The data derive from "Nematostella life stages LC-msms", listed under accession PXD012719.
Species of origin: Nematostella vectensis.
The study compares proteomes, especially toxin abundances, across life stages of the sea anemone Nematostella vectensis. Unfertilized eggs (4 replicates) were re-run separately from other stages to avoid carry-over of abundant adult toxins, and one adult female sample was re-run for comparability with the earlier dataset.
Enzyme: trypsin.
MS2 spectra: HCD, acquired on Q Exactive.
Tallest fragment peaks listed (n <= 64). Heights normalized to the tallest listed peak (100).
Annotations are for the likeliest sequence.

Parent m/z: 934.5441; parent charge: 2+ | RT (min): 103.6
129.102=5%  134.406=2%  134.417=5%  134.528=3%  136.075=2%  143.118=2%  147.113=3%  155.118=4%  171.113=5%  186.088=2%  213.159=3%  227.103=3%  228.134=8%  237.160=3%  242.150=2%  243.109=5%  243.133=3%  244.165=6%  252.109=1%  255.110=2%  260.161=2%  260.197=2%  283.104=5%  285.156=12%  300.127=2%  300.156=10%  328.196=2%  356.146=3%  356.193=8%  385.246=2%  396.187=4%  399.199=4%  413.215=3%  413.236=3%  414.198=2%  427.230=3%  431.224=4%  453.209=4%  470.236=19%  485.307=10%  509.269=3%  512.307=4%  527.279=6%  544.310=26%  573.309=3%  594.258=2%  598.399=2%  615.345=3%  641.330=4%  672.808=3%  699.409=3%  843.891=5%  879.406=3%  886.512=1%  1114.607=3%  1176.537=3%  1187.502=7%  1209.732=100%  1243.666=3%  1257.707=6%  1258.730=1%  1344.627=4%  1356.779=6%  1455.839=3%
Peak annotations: 147.113 y1+ +K, 260.197 y2+ +L, 485.307 y4+ +PQ, 598.399 y5+ +L, 1257.707 y11+, 1356.779 y12+ +V, 1455.839 y13+ +V, 171.113 b2+ +LG, 300.156 b3+ +E, 413.236 b4+ +I, 512.307 b5+ +V, 129.102 y1-H2O+, 143.118 a2+, 385.246 a4+
Candidate: LGEIVVDSDTLKLPQLK (90%)
Modified residues: none | Molecular formula: C84H146N20O27 | Calculated monoisotopic mass: 1867.0666 Da | Explained intensity: 17% | Cleavages seen: 9 of 16 | Protein's organism: Nematostella vectensis | Order not fixed by the main ion series: L1-G2, D7-K12, P14-Q15